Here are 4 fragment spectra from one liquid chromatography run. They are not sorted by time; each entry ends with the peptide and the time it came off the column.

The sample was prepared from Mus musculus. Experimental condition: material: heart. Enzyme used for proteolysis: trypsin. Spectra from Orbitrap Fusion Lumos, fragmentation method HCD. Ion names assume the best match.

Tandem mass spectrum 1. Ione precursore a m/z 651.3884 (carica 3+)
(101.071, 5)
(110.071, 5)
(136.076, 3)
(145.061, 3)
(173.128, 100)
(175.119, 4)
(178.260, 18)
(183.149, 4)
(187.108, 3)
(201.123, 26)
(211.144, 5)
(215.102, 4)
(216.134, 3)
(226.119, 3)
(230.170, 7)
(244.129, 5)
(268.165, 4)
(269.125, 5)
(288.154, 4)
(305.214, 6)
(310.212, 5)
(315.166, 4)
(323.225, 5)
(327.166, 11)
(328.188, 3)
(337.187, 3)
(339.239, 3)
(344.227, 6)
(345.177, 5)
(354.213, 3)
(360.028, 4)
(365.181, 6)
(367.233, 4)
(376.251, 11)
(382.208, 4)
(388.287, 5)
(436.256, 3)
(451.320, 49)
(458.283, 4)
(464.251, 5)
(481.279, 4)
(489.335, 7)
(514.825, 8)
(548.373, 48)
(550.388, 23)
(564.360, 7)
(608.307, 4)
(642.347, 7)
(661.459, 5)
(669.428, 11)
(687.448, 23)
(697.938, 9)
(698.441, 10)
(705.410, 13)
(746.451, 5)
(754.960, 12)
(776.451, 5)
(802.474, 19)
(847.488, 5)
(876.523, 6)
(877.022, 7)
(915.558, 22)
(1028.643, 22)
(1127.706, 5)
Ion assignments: 110.071 Imm-H; 145.061 internal-SG; 173.128 a(2); 183.149 internal-PL-CO; 187.108 internal-VS; 201.123 b(2); 211.144 internal-PL; 226.119 internal-VSG-H2O; 244.129 internal-VSG; 268.165 internal-GPL; 269.125 internal-NGP; 288.154 b(3); 305.214 whole tag; 310.212 internal-PLV; 327.166 b(4)-H2O; 344.227 y(3)^2; 345.177 b(4); 367.233 internal-GPLV; 382.208 internal-NGPL; 451.320 y(1); 458.283 y(5)^2; 514.825 y(6)^2; 550.388 y(2); 564.360 y(7)^2; 669.428 y(9)^2; 687.448 y(3); 697.938 y(10)^2; 698.441 y(10)^2 isotope; 746.451 y(11)-NH3^2; 754.960 y(11)^2; 802.474 y(4); 876.523 y(14)^2; 877.022 y(14)^2 isotope; 915.558 y(5); 1028.643 y(6); 1127.706 y(7)
Candidates:
1. TVSGVNGPLVILDHVK(tmtpro) 99%
RT: 75.8 min

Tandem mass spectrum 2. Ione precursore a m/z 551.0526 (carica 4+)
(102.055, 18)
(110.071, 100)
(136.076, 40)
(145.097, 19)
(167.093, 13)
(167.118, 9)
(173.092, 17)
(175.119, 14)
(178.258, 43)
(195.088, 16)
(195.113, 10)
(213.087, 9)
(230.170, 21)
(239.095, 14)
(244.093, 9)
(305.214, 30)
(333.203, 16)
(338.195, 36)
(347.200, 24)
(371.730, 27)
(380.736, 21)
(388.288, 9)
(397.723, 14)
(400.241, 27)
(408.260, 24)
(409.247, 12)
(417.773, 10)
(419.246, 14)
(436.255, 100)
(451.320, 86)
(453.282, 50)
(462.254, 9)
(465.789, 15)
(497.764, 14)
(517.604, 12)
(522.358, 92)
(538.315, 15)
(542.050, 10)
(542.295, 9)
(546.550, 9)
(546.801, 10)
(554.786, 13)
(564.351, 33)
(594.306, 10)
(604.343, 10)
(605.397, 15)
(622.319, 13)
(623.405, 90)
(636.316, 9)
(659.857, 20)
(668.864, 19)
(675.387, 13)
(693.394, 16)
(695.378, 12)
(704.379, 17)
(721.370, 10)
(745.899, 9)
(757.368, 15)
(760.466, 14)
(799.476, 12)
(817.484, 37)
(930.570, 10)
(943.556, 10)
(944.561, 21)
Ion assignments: 102.055 Imm-E; 110.071 Imm-H; 136.076 Imm-Y; 145.097 internal-TA-CO; 167.093 internal-GH-CO; 173.092 internal-TA; 195.088 internal-GH; 244.093 internal-EN; 305.214 whole tag; 338.195 b(3)-H2O^2; 347.200 b(3)^2; 371.730 y(4)-H2O^2; 380.736 y(4)^2; 397.723 b(4)^2; 400.241 y(5)-H2O^2; 409.247 y(5)^2; 451.320 y(1); 465.789 y(6)^2; 497.764 b(6)^2; 522.358 y(2); 538.315 y(7)-H2O^2; 546.550 prec-H2O^4; 546.801 prec-NH3^4; 554.786 b(7)^2; 564.351 b(2); 604.343 y(8)^2; 605.397 y(3)-H2O; 623.405 y(3); 636.316 b(8)^2; 659.857 y(9)-H2O^2; 668.864 y(9)^2; 675.387 b(3)-H2O; 693.394 b(3); 695.378 y(10)-H2O^2; 704.379 y(10)^2; 721.370 b(10)^2; 745.899 y(11)-H2O^2; 760.466 y(4); 799.476 y(5)-H2O; 817.484 y(5); 930.570 y(6)
Candidates:
1. MK(tmtpro)ETAENYLGHTAK(tmtpro) 99%
RT: 39.3 min

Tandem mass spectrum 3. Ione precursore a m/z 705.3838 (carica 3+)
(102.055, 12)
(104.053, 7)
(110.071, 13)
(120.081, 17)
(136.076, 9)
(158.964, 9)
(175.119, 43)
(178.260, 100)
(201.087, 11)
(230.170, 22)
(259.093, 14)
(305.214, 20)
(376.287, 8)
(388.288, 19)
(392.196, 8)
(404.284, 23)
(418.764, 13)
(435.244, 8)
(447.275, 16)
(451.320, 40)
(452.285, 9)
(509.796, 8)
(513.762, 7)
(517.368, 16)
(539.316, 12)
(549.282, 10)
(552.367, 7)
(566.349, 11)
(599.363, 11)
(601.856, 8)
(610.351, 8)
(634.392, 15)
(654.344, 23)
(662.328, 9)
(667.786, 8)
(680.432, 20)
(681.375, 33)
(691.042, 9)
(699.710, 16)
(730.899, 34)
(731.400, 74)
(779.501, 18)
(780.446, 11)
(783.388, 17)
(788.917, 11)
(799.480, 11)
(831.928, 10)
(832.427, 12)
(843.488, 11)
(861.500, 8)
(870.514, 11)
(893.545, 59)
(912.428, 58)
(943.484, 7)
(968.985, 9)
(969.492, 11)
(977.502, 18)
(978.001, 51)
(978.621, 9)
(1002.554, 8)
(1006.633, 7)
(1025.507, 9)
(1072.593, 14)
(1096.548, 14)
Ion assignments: 102.055 Imm-E; 104.053 Imm-M; 120.081 Imm-F; 175.119 y(1); 305.214 whole tag; 452.285 b(1); 509.796 y(9)^2; 539.316 b(2); 599.363 y(5)-NH3; 601.856 y(11)^2; 654.344 b(3); 699.710 prec-NH3^3; 730.899 y(13)^2; 783.388 b(4); 799.480 y(7)-NH3; 831.928 y(15)^2; 832.427 y(15)^2 isotope; 870.514 y(8)-NH3; 912.428 b(5); 1025.507 b(6); 1072.593 y(10)-NH3; 1096.548 b(7)
Candidates:
1. (tmtpro)-FSN(deam)EEIAMATVTALRR 99%
RT: 84.0 min

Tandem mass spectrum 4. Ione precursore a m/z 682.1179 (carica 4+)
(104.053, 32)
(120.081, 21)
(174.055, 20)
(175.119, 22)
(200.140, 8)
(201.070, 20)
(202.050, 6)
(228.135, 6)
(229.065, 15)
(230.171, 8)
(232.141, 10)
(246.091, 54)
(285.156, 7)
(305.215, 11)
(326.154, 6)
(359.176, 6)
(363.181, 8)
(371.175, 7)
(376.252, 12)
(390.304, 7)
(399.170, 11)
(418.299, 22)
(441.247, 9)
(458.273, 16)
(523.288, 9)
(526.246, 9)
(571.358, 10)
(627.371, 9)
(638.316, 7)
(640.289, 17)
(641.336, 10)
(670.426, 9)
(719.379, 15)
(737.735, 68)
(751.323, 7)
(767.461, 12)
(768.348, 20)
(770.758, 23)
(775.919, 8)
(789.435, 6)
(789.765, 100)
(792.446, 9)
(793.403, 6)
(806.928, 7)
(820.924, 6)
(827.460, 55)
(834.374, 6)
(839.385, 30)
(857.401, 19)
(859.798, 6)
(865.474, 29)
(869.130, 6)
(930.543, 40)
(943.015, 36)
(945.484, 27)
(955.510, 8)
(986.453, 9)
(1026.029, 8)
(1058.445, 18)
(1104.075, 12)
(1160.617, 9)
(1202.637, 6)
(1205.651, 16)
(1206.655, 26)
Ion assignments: 104.053 Imm-M; 175.119 y(1); 200.140 internal-NL-CO; 228.135 internal-NL; 229.065 b(2)-NH3; 246.091 b(2); 285.156 internal-NLG; 305.215 whole tag; 359.176 b(3); 399.170 b(4)-NH3; 441.247 y(4)-NH3; 458.273 y(4); 571.358 y(5); 670.426 y(6); 737.735 y(17)^3; 767.461 y(11)^2; 770.758 y(18)^3; 789.765 y(19)^3; 827.460 y(20)^3; 865.474 y(21)^3; 930.543 y(8)
Candidates:
1. MNLGVGAYRDDNGK(tmtpro)PYVLPSVR 99%
RT: 58.1 min